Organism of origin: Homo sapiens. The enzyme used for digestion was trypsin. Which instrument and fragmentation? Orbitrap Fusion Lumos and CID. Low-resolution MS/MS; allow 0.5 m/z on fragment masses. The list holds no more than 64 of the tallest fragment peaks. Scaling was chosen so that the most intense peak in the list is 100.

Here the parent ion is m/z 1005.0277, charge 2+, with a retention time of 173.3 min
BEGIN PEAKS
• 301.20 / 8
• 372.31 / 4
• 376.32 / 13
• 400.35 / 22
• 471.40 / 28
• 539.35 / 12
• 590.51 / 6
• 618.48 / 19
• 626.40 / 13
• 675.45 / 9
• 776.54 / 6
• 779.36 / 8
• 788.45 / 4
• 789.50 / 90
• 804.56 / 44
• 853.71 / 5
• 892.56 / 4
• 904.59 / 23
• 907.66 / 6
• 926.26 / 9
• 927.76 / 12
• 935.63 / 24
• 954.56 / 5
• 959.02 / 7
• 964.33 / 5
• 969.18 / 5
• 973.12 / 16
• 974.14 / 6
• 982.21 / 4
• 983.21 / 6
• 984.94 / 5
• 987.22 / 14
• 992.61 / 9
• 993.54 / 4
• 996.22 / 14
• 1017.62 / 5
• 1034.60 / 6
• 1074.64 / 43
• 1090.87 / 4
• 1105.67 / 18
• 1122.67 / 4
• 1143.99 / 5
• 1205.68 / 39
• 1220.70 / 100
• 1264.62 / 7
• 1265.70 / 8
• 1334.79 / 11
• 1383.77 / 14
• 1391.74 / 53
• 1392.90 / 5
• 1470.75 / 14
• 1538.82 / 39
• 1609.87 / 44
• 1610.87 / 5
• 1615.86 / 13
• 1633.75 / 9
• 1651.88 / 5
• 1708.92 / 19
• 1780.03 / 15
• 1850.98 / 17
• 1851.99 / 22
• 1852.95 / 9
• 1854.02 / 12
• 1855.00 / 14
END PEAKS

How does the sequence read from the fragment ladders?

Precursor neutral mass is 2008.041 Da (m/z 1005.0277, charge state 2+).

With water plus a proton (19.018) as the starting point, the y ladder from the C-terminus reads:
y1 376.32: +357.30 = K(+229.16)
y2 539.35: +163.03 = Y
y3 626.40: +87.05 = S
y4 789.50: +163.10 = Y
y5 904.59: +115.09 = D
y6 1017.62: +113.03 = L/I
y7 1074.64: +57.02 = G
y8 1205.68: +131.04 = M
y9 1334.79: +129.11 = E
y10 1391.74: +56.95 = G
y11 1538.82: +147.08 = F
y12 1609.87: +71.05 = A
y13 1708.92: +99.05 = V
From the last y ion to the whole peptide (MH+): 300.13 = A with the terminal +229.16

b ions in order from the N-terminus, measured from a proton (1.007):
b1 301.20: +300.19 = A with the terminal +229.16
b2 400.35: +99.15 = V
b3 471.40: +71.05 = A
b4 618.48: +147.08 = F
b5 675.45: +56.97 = G
b6 804.56: +129.11 = E
b7 935.63: +131.07 = M
b8 992.61: +56.98 = G
b9 1105.67: +113.06 = L/I
b10 1220.70: +115.03 = D
b11 1383.77: +163.07 = Y
b12 1470.75: +86.98 = S
b13 1633.75: +163.00 = Y
Step from the last b ion to MH+ less water: 357.29 = K(+229.16)

Matched to [+229.1629]-AVAFGEMGLDYSYK[+229.1629], 2008.038 Da calc. Telling L from I takes more than these masses.

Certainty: very high, 99%
Fragment matches: {"1220.70": "b10", "789.50": "y4", "1391.74": "y10", "1609.87": "y12", "804.56": "b6", "1074.64": "y7", "1205.68": "y8", "1538.82": "y11", "471.40": "b3", "935.63": "b7", "904.59": "y5", "400.35": "b2", "618.48": "b4", "1708.92": "y13", "1105.67": "b9", "1470.75": "b12", "1383.77": "b11", "996.22": "precursor-H2O++", "376.32": "y1", "626.40": "y3", "1615.86": "b13-H2O", "539.35": "y2", "1334.79": "y9", "675.45": "b5", "992.61": "b8", "1633.75": "b13", "301.20": "b1", "776.54": "a6", "590.51": "a4", "907.66": "a7", "1610.87": "y12 M+1", "1392.90": "y10 M+1", "1017.62": "y6", "993.54": "b8 M+1", "372.31": "a2"}